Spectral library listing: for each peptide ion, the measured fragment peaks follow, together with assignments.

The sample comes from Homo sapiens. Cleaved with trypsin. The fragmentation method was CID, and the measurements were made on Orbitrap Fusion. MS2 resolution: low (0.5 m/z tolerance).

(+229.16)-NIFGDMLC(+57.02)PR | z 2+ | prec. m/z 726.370
230.14	5	?
255.21	5	?
344.23	16	b1
376.28	15	?
429.30	10	a2
457.30	13	b2
477.26	6	?
488.40	5	?
505.19	5	?
526.91	22	?
531.65	5	?
543.26	7	?
562.23	55	?
563.12	9	?
575.69	6	?
576.45	5	?
580.45	6	?
586.46	4	?
600.36	6	?
604.60	12	?
607.22	5	?
609.63	5	?
611.87	100	?
612.96	9	?
620.17	5	?
628.13	6	?
632.74	7	?
637.47	5	?
640.31	4	?
644.18	5	b4-NH3
645.09	5	?
646.38	36	?
649.54	7	?
652.44	9	?
653.83	5	?
655.27	13	?
659.73	5	?
661.35	7	b4
662.63	7	?
667.92	6	?
672.84	7	?
676.27	64	y5
677.40	14	y5 M+1
678.46	8	?
681.94	83	?
685.42	8	?
686.52	7	?
688.40	6	?
690.00	6	?
691.00	20	?
693.52	7	?
694.59	19	?
696.64	6	?
698.69	7	?
699.56	10	?
700.51	9	?
701.19	8	?
702.11	4	?
702.99	8	?
704.03	11	?
704.94	17	?
705.87	19	?
706.68	4	?
707.33	5	?
708.38	32	?
709.37	9	?
710.18	11	?
711.02	13	?
712.09	16	?
714.08	15	?
715.11	27	?
716.41	8	?
717.75	59	?
762.11	6	?
776.28	64	b5
777.29	12	b5 M+1
790.33	5	?
791.49	9	?
800.86	4	?
810.47	5	?
811.63	5	?
821.24	5	?
848.14	13	y7
852.35	5	?
862.92	20	?
898.10	5	?
907.09	8	?
953.40	5	?
995.22	25	y8
1020.19	13	b7
1052.37	4	?
1076.16	5	?
1108.14	8	y9
1180.23	11	b8
1222.25	6	?
1293.34	6	?
1294.36	15	?
1295.45	11	?
1296.43	9	?
1297.80	9	?
Posterior probability: 0.99